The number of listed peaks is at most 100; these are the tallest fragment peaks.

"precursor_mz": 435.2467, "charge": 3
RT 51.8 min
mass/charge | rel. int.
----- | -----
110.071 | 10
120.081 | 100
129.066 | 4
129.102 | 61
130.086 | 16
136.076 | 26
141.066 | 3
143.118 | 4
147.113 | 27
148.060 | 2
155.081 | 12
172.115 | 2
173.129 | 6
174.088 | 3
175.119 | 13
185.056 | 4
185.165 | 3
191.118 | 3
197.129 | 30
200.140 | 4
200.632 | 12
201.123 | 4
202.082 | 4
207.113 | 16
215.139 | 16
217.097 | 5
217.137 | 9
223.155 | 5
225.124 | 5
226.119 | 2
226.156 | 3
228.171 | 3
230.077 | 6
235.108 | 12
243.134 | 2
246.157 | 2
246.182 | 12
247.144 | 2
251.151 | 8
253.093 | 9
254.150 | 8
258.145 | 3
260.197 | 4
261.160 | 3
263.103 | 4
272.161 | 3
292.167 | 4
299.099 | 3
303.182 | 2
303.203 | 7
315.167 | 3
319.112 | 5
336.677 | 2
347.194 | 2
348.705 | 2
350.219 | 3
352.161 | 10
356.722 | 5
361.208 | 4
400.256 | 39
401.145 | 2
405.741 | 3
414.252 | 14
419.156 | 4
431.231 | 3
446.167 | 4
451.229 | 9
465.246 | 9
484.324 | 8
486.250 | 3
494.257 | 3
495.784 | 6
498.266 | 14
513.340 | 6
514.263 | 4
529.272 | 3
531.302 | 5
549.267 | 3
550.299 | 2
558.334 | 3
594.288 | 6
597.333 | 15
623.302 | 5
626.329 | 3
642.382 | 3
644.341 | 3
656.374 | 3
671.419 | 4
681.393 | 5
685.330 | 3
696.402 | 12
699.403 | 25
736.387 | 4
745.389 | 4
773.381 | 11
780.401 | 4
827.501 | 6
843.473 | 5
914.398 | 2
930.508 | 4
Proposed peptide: ELAYKGELPGVK 99%
PTMs: none
Mass error: -0.1 ppm
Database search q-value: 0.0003
Observed mass: 1302.718 Da
Order not fixed by the main ion series: E1-L2
Interpreted peaks:
y1-H2O: 129.102
y4: 400.256
y1: 147.113
imm Y: 136.076
y7: 699.403
y1-NH3: 130.086
a2: 215.139
y8 2+: 414.252
y4 2+: 200.632
y2: 246.182
b7-H2O: 773.381
int. PGV: 254.150
y3: 303.203
y8: 827.501
y9 2+: 495.784
y5: 513.340
y10 2+: 531.302
b2-H2O: 225.124
y7-H2O: 681.393
y8-NH3 2+: 405.741
b6-H2O: 644.341
int. KGE: 315.167
y6: 642.382
y2-H2O: 228.171
b2: 243.134

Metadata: Digestion protease: trypsin. Instrument used: Orbitrap Exploris 480. Fragmentation used: HCD.